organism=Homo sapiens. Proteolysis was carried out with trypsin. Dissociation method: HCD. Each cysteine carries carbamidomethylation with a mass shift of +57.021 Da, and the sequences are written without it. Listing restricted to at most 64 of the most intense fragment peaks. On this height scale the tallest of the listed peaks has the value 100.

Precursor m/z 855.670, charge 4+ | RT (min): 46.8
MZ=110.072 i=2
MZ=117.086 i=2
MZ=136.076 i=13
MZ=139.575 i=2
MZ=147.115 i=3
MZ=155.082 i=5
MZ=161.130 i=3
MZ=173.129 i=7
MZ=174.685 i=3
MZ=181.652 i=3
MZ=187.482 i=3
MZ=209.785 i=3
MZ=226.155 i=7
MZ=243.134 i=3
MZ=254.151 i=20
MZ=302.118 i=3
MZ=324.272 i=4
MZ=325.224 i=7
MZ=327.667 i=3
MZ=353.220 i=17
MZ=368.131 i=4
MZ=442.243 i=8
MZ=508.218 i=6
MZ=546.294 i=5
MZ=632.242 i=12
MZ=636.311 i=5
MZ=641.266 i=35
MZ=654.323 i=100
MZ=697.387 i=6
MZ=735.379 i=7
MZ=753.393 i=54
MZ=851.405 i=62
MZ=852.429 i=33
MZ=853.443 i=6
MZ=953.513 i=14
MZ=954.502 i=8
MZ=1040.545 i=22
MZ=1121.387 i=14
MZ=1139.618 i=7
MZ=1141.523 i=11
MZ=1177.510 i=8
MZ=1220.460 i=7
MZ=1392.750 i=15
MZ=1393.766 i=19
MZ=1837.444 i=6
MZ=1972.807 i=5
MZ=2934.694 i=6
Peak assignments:
ion	m/z
y1 +K	147.115
y4 +SAH	442.243
y6 +PD	654.323
y6 2+	327.667
y7 +V	753.393
y9 +TV	953.513
y10 +S	1040.545
y11 +V	1139.618
y14 +PGV	1392.750
b5	641.266
b7 +PL	851.405
y6-H2O	636.311
y7-H2O	735.379
int(PG)	155.082
int(VPG)	254.151
int(PGM(ox))	302.118
int(VPGV)	353.220
int(PDSAH)	508.218
int(PSVYV)	546.294
int(PGM(ox)SEN)	632.242
imm H	110.072
imm Y	136.076
Best hit: PHDYQPLPGM(ox)SENPSVYVPGVVSTVVPDSAHK [90%]
PTMs: oxidation on M10; Explained intensity: 70%; Cleavages seen: 10 of 31; Protein match: Splicing factor U2AF 65 kDa subunit (U2AF2, P26368); Protein positions: 229-260; Taxon: Homo sapiens